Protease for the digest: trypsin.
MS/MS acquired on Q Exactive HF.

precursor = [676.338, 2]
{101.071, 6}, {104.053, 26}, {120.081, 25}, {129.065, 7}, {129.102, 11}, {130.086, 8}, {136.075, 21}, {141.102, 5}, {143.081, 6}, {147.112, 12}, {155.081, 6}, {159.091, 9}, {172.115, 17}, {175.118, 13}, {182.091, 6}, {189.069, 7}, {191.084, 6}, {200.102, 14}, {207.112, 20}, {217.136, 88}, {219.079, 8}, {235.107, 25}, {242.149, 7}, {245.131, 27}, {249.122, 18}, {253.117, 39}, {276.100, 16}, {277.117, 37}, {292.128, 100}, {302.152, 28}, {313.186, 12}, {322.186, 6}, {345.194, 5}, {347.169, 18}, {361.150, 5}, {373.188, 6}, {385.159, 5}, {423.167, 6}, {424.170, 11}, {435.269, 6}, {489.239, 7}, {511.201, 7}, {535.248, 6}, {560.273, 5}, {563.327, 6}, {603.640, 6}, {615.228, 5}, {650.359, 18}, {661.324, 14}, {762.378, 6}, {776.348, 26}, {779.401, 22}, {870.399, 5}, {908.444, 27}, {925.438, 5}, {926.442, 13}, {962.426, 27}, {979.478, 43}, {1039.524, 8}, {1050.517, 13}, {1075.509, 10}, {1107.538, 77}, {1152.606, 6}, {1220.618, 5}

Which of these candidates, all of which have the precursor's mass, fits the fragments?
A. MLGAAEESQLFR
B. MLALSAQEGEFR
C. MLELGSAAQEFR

A, that is, MLGAAEESQLFR.

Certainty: secure, 99%
Fragment ions:
ion	m/z
y(1)	175.118
y(2)	322.186
y(3)	435.269
y(4)	563.327
y(5)	650.359
y(6)	779.401
y(7)	908.444
y(8)	979.478
y(9)	1050.517
y(10)	1107.538
y(11)	1220.618
b(2)	245.131
b(3)	302.152
b(4)	373.188
y(6)-NH3	762.378
a(2)	217.136
a(4)	345.194
int GA	129.065
int AA	143.081
int GAA	200.102
int QL	242.149
int LGAA	313.186
Q immonium	101.071
M immonium	104.053
F immonium	120.081